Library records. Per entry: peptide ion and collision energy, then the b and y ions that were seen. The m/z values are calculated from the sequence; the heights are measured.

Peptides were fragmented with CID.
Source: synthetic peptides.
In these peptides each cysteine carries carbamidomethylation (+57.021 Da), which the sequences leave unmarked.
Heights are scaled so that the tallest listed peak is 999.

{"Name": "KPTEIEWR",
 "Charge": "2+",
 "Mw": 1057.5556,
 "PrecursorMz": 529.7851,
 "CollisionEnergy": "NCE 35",
 "mz": [361.198,930.468,698.372,465.738,833.415,732.367,226.155,603.325,456.245,490.241,884.451,569.329,175.119,417.211,327.203,442.729,302.166,285.168],
 "y": [999,877,757,729,446,213,184,183,82,81,44,38,22,20,16,10,6,5],
 "label": ["y2","y7","b6","y7^2","y6","y5","b2","y4","b4","y3","b7","b5","y1","y6^2","b3","b7^2","y4^2","b5^2"]}

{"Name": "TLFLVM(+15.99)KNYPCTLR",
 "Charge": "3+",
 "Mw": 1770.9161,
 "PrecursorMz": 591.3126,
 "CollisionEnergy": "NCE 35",
 "mz": [646.334,779.399,563.802,323.671,482.270,649.323,705.865,963.533,1126.597,215.139,362.207,809.397,599.789,475.292,574.360,405.202,389.251,526.271,612.328,923.440,849.490,425.249,721.395,288.203,799.409,462.224,692.344,275.144,742.867,175.119,835.941,1051.535,195.129],
 "y": [999,840,798,330,231,188,177,157,113,93,69,58,56,51,49,38,30,21,18,13,13,12,11,8,7,4,4,4,3,3,1,1,1],
 "label": ["y5","y12^2","b9^2","y5^2","b8^2","y10^2","y11^2","b8","b9","b2","b3","y6","y9^2","b4","b5","y6^2","y3","y8^2","b10^2","y7","b7","b7^2","b6","y2","b13^2","y7^2","b11^2","y4^2","b12^2","y1","y13^2","y8","y3^2"]}

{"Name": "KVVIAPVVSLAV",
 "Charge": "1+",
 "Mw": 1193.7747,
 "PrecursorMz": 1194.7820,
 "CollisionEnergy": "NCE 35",
 "mz": [1077.703,1006.666,806.550,893.582,684.429,707.481,511.360,755.466,608.413,868.550,440.323,967.619,488.308,389.239,587.376],
 "y": [999,762,314,178,122,95,79,56,16,15,9,8,7,1,1],
 "label": ["b11","b10","b8","b9","y7","b7","b5","y8","b6","y9","b4","y10","y5","y4","y6"]}

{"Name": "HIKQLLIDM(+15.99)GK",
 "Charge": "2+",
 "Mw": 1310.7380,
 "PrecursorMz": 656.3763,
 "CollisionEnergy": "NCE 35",
 "mz": [1061.602,251.150,351.170,961.583,620.388,587.847,466.197,846.556,933.507,579.281,805.449,692.365,733.472,583.324,379.245,467.257,531.305,1165.640,481.295,507.304,1174.686,423.782,367.240,403.228,1108.618,204.134,290.144],
 "y": [999,508,430,410,312,278,275,270,230,219,170,155,149,130,121,118,110,88,87,84,59,55,49,42,29,20,7],
 "label": ["y9","b2","y3","b8","b5","y10^2","y4","b7","y8","y5","y7","y6","b6","b10^2","b3","y8^2","y9^2","b10","b8^2","b4","y10","b7^2","b6^2","y7^2","b9","y2","y5^2"]}